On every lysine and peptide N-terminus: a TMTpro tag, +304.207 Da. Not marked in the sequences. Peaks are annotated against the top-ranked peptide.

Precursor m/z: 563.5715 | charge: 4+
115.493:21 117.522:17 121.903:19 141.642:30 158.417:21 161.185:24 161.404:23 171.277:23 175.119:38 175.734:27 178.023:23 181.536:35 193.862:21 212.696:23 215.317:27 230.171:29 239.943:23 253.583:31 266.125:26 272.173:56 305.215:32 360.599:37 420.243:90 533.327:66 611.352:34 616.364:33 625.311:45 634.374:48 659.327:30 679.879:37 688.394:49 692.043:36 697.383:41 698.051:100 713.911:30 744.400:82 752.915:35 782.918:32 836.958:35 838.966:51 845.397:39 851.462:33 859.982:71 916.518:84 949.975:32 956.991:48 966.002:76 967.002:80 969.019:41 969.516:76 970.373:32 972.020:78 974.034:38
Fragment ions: 175.119: y1+, 272.173: y2+, 688.394: y9++, 752.915: y10++, 859.982: y12++, 916.518: y13++, 611.352: y13+++, 420.243: b1+, 533.327: b2+, 634.374: b3+, 679.879: y9-NH3++, 744.400: y10-NH3++, 851.462: y12-NH3++, 616.364: b3-H2O+, 305.215: whole tag
What it could be:
- DITLEASRENNKPR: 99%
Monoisotopic mass: 2250.2577 Da
Mass error: -0.4 ppm
Matched intensity: 36%
Backbone bonds with an ion: 7 of 13
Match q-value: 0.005
Protein: Serine/threonine-protein phosphatase 2A 55 kDa regulatory subunit B alpha isoform (Ppp2r2a, Q6P1F6)
Precursor neutral mass: 2250.257 Da
Order not fixed by the main ion series: A6-K12

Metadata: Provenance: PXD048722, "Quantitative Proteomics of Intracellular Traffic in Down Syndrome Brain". Sampled organism(s): Mus musculus. Experimental condition: strain: Ts65Dn x B6C3F1 offspring; material: cerebral cortex synaptic fraction; extract: Triton-insoluble synaptic fraction. Peptides were produced with trypsin as the protease. Data were collected on Orbitrap Fusion.